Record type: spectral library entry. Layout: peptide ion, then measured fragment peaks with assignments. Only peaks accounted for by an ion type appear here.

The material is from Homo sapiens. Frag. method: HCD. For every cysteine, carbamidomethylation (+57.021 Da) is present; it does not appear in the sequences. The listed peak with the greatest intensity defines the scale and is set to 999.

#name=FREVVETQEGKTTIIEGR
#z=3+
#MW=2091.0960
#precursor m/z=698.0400
M/Z	Rel. Int.	annotation
101.072	290	imm Q
102.055	310	imm E
112.087	98	imm R-NH3
120.081	614	imm F
158.093	133	y1-NH3+
175.119	438	y1+
181.097	87	y3++
186.124	445	int GK
187.144	103	int TI-CO
212.102	143	int TQ-H2O
215.139	97	int TI
230.113	123	int TQ
232.141	500	y2+
287.149	96	b2-NH3+
315.166	92	int EGK
361.183	119	y3+
474.268	286	y4+
532.288	163	b4+
587.356	246	y5+
603.362	115	a5+
631.357	358	b5+
688.401	571	y6+
760.397	453	b6+
789.445	999	y7+
843.427	132	b7-H2O+
861.437	239	b7+
917.529	87	y8+
974.568	302	y9+
989.502	169	b8+
1090.551	149	a9+
1103.606	194	y10+
1118.540	264	b9+
1175.569	164	b10+
Estimated confidence: 99%

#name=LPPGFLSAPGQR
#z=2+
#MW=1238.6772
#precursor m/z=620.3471
M/Z	Rel. Int.	annotation
120.081	32	imm F
155.082	17	int PG
175.119	38	y1+
183.150	233	a2+
211.145	155	b2+
302.151	87	int PGF
399.206	19	int PPGF
440.228	29	y4-NH3+
457.254	82	y4+
512.292	25	b5+
515.279	160	y10++
528.290	35	y5+
563.805	999	y11++
615.324	195	y6+
728.406	124	y7+
932.494	132	y9+
1029.549	965	y10+
Estimated confidence: 99%

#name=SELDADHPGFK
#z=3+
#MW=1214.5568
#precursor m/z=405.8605
M/Z	Rel. Int.	annotation
110.072	229	imm H
120.081	78	imm F
129.103	197	y1-H2O+
130.087	152	y1-NH3+
147.113	211	y1+
155.082	81	int PG
159.077	150	int DA-CO
187.072	67	int DA
189.088	999	a2+
201.124	180	int LD-CO
217.083	596	b2+
224.632	51	y4++
229.119	244	int LD
235.120	61	int HP
293.162	93	y5++
294.182	79	y2+
302.150	88	int PGF
324.131	84	int ADH
351.207	119	y3+
377.192	61	y7-H2O++
386.194	200	y7++
430.245	82	y4-H2O+
434.701	62	y8-H2O++
439.158	132	int DADH
443.708	403	y8++
448.257	911	y4+
500.249	190	y9++
555.766	49	y10-H2O++
585.316	210	y5+
700.344	164	y6+
753.367	48	y7-H2O+
771.380	368	y7+
868.399	57	y8-H2O+
886.408	513	y8+
Estimated confidence: 99%

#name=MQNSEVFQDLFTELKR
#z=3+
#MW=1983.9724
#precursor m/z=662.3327
M/Z	Rel. Int.	annotation
120.081	395	imm F
175.119	250	y1+
202.083	164	int NS
217.083	58	int SE
243.081	457	b2-NH3+
243.108	62	int QN
260.107	895	b2+
276.135	87	int FQ
303.215	65	y2+
313.114	83	int NSE-H2O
316.151	60	int SEV
331.125	210	int NSE
374.151	150	b3+
391.160	135	int FQD
416.297	168	y3+
430.194	109	int NSEV
490.230	32	int VFQD
545.345	147	y4+
646.390	321	y5+
648.854	167	y10++
656.659	77	p-NH3+++
672.272	34	b6-NH3+
689.289	112	b6+
698.386	122	y11++
698.884	144	y11++ isotope
753.899	55	y12-H2O++
762.909	97	y12++
763.404	136	y12++ isotope
793.457	439	y6+
806.427	221	y13++
854.935	228	y14-NH3++
863.446	999	y14++
906.549	250	y7+
918.970	156	y15-NH3++
927.476	131	y15++
1021.573	288	y8+
1149.639	147	y9+
1296.693	237	y10+
1395.766	32	y11+
Estimated confidence: 99%

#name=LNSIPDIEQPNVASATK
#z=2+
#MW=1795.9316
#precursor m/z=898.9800
M/Z	Rel. Int.	annotation
202.083	10	int NS
213.088	64	int PD
228.136	200	b2+
248.162	13	y2+
297.158	505	b3-H2O+
315.168	377	b3+
326.174	45	int IPD
400.258	71	a4+
406.233	43	y4+
410.243	205	b4-H2O+
428.252	29	b4+
455.218	57	int PDIE
477.271	32	y5+
583.278	69	int PDIEQ
685.356	287	y13++
741.899	38	y14++
787.436	300	y8+
915.493	83	y9+
1044.537	123	y10+
1157.629	52	y11+
1272.651	39	y12+
1351.697	42	y13-H2O+
1369.706	999	y13+
Estimated confidence: 99%